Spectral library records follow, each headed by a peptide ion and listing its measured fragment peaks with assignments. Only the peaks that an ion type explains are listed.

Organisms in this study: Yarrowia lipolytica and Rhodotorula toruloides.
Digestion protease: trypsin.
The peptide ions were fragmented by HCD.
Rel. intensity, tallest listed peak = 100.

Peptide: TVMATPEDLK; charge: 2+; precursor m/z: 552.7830
129.1020[7.0] "y1-H2O"
173.1284[100.0] "a2"
201.1234[39.4] "b2"
260.1975[8.2] "y2"
332.1645[5.5] "b3"
342.1300[9.1] "PED internal"
543.7823[7.4] "precursor-H2O²⁺"
601.3207[29.7] "y5"
702.3673[19.5] "y6"
773.4039[27.0] "y7"
886.4335[7.8] "y8-H2O"
904.4448[95.9] "y8"
How sure: 0.99

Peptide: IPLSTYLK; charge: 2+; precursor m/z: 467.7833
129.1012[2.8] "y1-H2O"
130.0852[2.2] "y1-NH3"
147.1116[4.9] "y1"
183.1480[14.9] "a2"
211.1430[9.7] "b2"
260.1960[1.9] "y2"
298.1753[1.5] "PLS internal"
334.1376[1.6] "STY-H2O internal"
352.1497[1.2] "STY internal"
402.2354[3.6] "y7-H2O²⁺"
411.2407[100.0] "y7²⁺"
423.2594[1.8] "y3"
465.2339[1.8] "LSTY internal"
524.3082[2.5] "y4"
562.2857[2.4] "PLSTY internal"
611.3386[23.4] "y5"
675.3714[3.0] "b6"
706.4115[1.0] "y6-H2O"
724.4225[26.9] "y6"
821.4745[37.7] "y7"
How sure: 0.99

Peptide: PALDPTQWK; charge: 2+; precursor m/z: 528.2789
141.1010[37.1] "a2"
147.1117[7.6] "y1"
169.0959[54.4] "b2"
282.1799[100.0] "b3"
333.1919[8.6] "y2"
397.2072[39.5] "b4"
659.3497[81.0] "y5"
887.4594[61.1] "y7"
958.4847[78.7] "y8"
How sure: 0.99

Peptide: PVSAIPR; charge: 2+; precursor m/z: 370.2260
158.0913[1.3] "y1-NH3"
169.1323[60.1] "a2"
175.1176[2.9] "y1"
197.1272[11.4] "b2"
255.1439[19.8] "y2-NH3"
272.1701[8.2] "y2"
284.1593[2.2] "b3"
355.1961[1.1] "b4"
361.2205[2.2] "precursor-H2O²⁺"
368.2282[1.0] "y3-NH3"
385.2552[2.9] "y3"
456.2917[7.7] "y4"
525.3133[1.0] "y5-H2O"
543.3239[100.0] "y5"
624.3817[2.7] "y6-H2O"
642.3920[35.1] "y6"
How sure: 0.99

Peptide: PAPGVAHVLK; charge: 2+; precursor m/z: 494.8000
110.0706[4.7] "immonium H"
129.1015[5.2] "y1-H2O"
130.0861[2.8] "y1-NH3"
141.1015[35.1] "a2"
147.1124[7.3] "y1"
155.0807[4.8] "PG internal"
169.0964[28.6] "b2"
254.1485[2.7] "PGV internal"
260.1960[5.0] "y2"
410.7549[100.0] "y8²⁺"
446.2729[14.3] "y9²⁺"
462.2451[5.1] "PGVAH internal"
561.3126[12.5] "PGVAHV internal"
567.3619[6.5] "y5"
666.4263[4.6] "y6"
723.4503[12.8] "y7"
820.5009[58.9] "y8"
891.5320[5.9] "y9"
How sure: 0.99